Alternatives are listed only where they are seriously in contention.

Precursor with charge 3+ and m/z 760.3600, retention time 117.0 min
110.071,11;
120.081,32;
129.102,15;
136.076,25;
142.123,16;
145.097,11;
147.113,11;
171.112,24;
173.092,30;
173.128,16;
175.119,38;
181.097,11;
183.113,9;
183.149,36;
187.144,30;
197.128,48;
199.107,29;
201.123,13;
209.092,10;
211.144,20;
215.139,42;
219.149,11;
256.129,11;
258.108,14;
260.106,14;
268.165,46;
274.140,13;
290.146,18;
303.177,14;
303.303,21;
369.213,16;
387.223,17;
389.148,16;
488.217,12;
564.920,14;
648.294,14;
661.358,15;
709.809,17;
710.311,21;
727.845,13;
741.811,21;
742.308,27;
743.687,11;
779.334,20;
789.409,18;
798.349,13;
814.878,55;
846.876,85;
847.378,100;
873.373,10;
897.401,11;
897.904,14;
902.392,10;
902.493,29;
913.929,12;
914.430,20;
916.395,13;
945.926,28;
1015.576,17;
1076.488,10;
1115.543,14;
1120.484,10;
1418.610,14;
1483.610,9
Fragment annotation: 129.102 (y1-18); 147.113 (y1); 201.123 (y4-17(2+)); 260.106 (b2); 389.148 (b3); 488.217 (b4); 789.409 (y7); 902.493 (y8); 1015.576 (y9)
ID: MQEVC[Methylthio]EQNQQLLQENSAIK [0.90]
Mods: methylthio (MMTS) blocking on C5 | Calculated mass: 2278.0392 Da | Matched intensity: 11% | Protein match: Chromosome-associated kinesin KIF4 (Kif4, P33174) | Position in protein: 974-992 | Organism: Mus musculus | Order not fixed by the main ion series: M1-Q2, C5-Q10, Q13-I18

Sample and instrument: The sample was obtained from Mus musculus. Sample details: strain: TSGFP trophoblast stem cell line; material: trophoblast stem cells; genotype: Tbl1x-3xFlag overexpression; treatment: PD0325901; dose: 3 µM; extract: anti-FLAG co-immunoprecipitation of nuclear extract, on-bead digest; method: Q Exactive HF. Cleaved with trypsin. Acquired with HCD fragmentation.